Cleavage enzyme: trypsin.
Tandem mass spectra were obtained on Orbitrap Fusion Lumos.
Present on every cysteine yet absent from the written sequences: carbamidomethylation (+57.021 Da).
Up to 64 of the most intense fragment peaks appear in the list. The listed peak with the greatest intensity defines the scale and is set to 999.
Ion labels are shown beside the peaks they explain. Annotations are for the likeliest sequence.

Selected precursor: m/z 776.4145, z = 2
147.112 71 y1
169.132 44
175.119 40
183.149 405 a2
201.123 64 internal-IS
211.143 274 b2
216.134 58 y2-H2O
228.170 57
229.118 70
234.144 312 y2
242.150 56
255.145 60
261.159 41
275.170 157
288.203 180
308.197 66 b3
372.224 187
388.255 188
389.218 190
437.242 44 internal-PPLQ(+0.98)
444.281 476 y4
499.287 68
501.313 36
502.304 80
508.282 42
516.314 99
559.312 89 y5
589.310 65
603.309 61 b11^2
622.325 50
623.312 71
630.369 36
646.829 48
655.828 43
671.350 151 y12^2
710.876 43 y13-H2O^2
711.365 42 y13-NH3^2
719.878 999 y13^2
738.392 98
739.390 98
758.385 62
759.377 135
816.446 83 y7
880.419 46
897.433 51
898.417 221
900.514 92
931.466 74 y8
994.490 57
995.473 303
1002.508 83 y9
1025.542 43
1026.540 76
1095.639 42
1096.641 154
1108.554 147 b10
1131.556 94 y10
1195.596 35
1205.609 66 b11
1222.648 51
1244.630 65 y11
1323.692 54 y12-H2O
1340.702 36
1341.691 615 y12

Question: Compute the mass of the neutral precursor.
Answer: Multiplying (m/z − 1.00728) by 2 gives a neutral mass of 1550.814 Da.

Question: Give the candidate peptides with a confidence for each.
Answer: IPPLQ(+0.98)ADKEDPISK (prob. 99%)

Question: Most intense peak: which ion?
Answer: The ion observed at m/z 719.878 is y13^2. It represents the last 13 residues (PPLQADKEDPISK), charge 2+.

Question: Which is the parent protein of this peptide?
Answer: Retinoid isomerohydrolase (RPE65, Q16518), residues 209 to 222.

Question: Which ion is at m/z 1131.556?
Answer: m/z 1131.556 is labelled y10, which refers to the last 10 residues (QADKEDPISK), charge 1+.